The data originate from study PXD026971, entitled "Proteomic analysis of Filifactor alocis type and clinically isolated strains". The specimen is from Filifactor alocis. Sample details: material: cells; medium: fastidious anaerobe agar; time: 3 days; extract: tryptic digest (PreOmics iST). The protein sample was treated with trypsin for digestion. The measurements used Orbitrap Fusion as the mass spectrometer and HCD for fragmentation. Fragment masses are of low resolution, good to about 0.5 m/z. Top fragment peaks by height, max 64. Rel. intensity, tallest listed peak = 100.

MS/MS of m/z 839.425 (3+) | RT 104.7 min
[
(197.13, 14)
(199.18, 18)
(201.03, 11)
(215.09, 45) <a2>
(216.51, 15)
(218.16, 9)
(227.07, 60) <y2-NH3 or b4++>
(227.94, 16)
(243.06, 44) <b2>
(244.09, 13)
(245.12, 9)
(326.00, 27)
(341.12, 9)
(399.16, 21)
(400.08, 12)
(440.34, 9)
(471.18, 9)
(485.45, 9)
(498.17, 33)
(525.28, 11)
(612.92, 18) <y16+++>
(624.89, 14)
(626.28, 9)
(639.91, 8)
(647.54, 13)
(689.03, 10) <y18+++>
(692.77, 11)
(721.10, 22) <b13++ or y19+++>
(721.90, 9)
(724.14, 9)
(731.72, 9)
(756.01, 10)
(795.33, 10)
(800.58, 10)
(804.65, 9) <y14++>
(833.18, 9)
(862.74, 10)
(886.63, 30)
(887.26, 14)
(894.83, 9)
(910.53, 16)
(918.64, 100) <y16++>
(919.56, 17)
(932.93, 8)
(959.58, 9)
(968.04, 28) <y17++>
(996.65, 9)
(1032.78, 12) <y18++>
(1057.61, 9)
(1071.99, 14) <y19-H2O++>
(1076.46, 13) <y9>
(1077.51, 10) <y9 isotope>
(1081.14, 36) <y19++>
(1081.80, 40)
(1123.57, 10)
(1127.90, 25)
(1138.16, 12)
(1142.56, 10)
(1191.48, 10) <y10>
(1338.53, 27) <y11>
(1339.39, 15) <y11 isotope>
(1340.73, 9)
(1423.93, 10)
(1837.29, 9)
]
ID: EILPEVPMVAVFDTAFHQTM(+15.99)PK (0.90)
Molecular formula: C115H178N26O33S2
Theoretical neutral mass: 2515.2491 Da
Matched intensity: 43%
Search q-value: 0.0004
Source protein: Acetate kinase (ackA, D6GU68)
Observed mass: 2515.253 Da
Residues whose order the peaks leave open: E1-I2, P7-M8, V9-V11, T14-K22